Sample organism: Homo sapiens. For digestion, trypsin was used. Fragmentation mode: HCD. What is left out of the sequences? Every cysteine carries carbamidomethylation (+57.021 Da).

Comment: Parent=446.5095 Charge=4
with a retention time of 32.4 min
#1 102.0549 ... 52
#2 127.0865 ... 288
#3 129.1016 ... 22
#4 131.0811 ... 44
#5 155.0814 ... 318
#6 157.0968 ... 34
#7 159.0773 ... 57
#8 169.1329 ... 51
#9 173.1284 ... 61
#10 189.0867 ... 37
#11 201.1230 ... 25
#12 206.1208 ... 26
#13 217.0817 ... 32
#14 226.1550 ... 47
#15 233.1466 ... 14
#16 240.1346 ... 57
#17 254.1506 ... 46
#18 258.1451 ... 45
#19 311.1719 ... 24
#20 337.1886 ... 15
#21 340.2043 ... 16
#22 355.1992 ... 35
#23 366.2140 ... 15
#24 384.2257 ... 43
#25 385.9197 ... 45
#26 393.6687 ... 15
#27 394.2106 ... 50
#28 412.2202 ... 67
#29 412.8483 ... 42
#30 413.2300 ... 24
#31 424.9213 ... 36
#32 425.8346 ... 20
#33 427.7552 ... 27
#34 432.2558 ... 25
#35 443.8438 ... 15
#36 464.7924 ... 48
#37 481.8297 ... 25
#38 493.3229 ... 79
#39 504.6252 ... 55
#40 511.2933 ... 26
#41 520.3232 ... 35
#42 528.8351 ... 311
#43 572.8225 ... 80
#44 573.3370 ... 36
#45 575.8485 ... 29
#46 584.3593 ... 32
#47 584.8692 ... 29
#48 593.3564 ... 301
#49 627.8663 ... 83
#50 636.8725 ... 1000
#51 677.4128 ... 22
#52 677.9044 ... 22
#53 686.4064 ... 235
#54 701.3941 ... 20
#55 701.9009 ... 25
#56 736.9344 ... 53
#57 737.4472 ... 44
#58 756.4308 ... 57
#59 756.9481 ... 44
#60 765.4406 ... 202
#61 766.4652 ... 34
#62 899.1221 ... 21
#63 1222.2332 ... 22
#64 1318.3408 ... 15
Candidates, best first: {"GPVGTVSEAQLARRLTK": "99%"}
Chemical formula: C76H135N25O24; Precursor error: -1.3 ppm; Matched intensity: 82%; Backbone bonds with an ion: 9 of 16; Protein match: Myoferlin (MYOF, Q9NZM1); Residues: 168-184; Neutral mass: 1782.009 Da; Order not shown by the fragments: Q10-K17
Assignments: 493.3229: y8(2+), 528.8351: y9(2+), 593.3564: y10(2+), 636.8725: y11(2+), 424.9213: y11(3+), 686.4064: y12(2+), 736.9344: y13(2+), 765.4406: y14(2+), 432.2558: y16(4+), 155.0814: b2, 254.1506: b3, 311.1719: b4, 412.2202: b5, 511.2933: b6, 129.1016: y1-H2O, 520.3232: y9-NH3(2+), 584.3593: y10-H2O(2+), 627.8663: y11-H2O(2+), 677.4128: y12-H2O(2+), 677.9044: y12-NH3(2+), 756.4308: y14-H2O(2+), 394.2106: b5-H2O, 127.0865: a2, 226.1550: a3, 384.2257: a5, 131.0811: internal-GT-CO, 157.0968: internal-VG, 159.0773: internal-GT, 173.1284: internal-TV-CO, 189.0867: internal-SE-CO, 201.1230: internal-TV, 217.0817: internal-SE, 240.1346: internal-VGT-H2O, 258.1451: internal-VGT, 355.1992: internal-PVGT, 102.0549: immonium E